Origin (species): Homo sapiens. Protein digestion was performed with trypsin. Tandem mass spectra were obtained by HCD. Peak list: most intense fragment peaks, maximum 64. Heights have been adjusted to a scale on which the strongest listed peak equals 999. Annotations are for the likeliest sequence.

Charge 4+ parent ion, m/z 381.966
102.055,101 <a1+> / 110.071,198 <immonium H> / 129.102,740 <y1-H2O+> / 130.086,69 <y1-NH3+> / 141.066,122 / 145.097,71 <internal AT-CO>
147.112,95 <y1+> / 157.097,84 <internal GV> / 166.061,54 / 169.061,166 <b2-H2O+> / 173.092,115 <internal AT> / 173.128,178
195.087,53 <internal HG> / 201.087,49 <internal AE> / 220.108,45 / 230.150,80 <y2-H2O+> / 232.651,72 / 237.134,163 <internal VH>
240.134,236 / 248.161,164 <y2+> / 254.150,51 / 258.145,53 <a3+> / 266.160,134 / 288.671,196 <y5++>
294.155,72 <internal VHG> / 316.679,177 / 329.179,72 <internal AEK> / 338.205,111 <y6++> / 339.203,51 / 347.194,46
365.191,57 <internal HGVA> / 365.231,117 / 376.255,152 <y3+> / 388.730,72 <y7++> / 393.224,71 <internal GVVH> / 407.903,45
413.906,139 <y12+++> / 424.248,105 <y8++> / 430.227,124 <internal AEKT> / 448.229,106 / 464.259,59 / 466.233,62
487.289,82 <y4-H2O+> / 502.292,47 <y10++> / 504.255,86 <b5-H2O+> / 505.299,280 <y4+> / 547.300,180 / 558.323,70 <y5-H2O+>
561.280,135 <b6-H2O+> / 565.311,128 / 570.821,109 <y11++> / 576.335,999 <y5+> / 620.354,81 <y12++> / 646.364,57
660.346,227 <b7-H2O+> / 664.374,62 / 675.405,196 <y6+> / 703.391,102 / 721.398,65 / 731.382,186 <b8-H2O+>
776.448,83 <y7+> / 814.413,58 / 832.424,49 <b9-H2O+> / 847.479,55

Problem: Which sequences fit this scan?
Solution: EGVVHGVATVAEKTK
Estimated probability: 99%

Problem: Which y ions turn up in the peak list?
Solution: y1, y2, y3, y4, y5, y6, y7, y8, y10, y11 and y12.

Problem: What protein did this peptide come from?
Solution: Alpha-synuclein (SNCA, P37840), residues 46 to 60.

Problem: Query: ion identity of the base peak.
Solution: What appears at m/z 576.335 is y5+, namely the last 5 residues (AEKTK), charge 1+.